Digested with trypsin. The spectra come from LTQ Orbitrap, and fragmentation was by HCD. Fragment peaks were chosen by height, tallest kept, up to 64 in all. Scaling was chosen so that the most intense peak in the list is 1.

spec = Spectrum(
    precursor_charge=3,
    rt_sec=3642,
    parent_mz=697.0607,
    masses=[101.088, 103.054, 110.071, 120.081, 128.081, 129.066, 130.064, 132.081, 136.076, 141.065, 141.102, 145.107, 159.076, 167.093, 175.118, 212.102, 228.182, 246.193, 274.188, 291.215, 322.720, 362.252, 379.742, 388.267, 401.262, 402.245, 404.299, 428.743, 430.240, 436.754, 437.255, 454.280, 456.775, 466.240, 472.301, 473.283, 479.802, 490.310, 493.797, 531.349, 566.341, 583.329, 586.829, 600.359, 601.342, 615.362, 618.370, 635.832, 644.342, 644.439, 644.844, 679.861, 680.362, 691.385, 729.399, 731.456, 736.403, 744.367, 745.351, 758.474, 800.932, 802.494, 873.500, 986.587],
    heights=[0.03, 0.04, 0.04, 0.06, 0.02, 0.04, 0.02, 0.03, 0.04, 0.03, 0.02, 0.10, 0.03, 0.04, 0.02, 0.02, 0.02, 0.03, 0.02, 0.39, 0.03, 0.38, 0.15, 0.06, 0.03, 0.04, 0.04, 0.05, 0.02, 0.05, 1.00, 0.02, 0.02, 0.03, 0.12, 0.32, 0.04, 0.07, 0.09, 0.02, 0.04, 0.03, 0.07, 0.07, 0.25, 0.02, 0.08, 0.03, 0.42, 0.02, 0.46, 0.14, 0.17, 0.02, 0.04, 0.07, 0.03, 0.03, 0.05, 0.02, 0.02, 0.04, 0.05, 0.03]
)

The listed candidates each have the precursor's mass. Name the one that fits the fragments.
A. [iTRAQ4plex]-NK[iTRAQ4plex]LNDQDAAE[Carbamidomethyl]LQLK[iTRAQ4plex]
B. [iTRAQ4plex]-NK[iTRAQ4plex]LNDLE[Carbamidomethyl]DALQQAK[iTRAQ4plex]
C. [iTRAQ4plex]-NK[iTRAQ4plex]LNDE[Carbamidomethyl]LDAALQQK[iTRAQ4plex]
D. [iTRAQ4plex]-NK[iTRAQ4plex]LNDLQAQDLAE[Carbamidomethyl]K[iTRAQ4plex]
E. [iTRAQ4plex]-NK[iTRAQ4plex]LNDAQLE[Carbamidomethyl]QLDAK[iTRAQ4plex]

Answer B: [iTRAQ4plex]-NK[iTRAQ4plex]LNDLE[Carbamidomethyl]DALQQAK[iTRAQ4plex].

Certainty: fairly confident
Matched peaks: 274.188 (y1-NH3); 291.215 (y1); 322.720 (b3 2+); 362.252 (y2); 379.742 (b4 2+); 428.743 (b5-NH3 2+); 437.255 (b5 2+); 472.301 (y3-H2O); 473.283 (y3-NH3); 490.310 (y3); 493.797 (b6 2+); 531.349 (b2); 586.829 (b7 2+); 600.359 (y4-H2O); 601.342 (y4-NH3); 615.362 (K[iTRAQ4plex]LND internal); 618.370 (y4); 635.832 (b8-NH3 2+); 644.342 (b8 2+); 644.439 (b3); 644.844 (b8 2+ 13C); 679.861 (b9 2+); 680.362 (b9 2+ 13C); 691.385 (precursor-NH3 3+); 731.456 (y5); 736.403 (b10 2+); 758.474 (b4); 802.494 (y6); 873.500 (b5); 986.587 (b6)